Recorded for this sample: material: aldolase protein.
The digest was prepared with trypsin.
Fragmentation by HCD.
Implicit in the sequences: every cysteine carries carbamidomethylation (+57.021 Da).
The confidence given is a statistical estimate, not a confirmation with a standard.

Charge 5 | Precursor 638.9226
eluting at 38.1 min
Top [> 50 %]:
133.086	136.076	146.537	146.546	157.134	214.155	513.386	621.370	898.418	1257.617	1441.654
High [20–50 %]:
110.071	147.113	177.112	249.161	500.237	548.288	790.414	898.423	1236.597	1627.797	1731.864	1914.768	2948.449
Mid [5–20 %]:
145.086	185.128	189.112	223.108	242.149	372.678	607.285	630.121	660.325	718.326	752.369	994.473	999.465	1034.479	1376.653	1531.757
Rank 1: unidentified
Measured neutral mass: 3189.577 Da